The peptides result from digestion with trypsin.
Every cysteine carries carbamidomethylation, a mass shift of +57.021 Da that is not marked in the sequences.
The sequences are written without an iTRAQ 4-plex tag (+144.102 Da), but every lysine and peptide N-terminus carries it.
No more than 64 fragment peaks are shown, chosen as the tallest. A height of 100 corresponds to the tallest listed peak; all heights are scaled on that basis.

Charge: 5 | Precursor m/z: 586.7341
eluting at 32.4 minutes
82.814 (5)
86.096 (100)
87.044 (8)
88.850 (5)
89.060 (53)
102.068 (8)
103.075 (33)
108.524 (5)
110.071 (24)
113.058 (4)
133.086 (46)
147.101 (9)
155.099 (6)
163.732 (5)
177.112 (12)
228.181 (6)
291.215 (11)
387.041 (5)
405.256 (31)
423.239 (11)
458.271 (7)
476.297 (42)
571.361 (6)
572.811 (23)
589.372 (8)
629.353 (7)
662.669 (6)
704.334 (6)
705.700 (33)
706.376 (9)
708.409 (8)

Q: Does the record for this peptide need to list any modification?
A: Modifications to report: none.

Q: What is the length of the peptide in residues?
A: The peptide has 23 residues.

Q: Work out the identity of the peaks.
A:
86.10 imm(L/I)
476.30 y3
705.70 b17^3
405.26 y2
110.07 imm(H)
572.81 b9^2
423.24 b6^2
291.22 y1
708.41 b5
589.37 y4
458.27 b3
629.35 b10^2
571.36 b4

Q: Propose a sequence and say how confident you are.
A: AEIIHHLADLLTDQRDEILLANK (0.99)

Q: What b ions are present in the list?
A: b3, b4, b5, b6, b9, b10 and b17.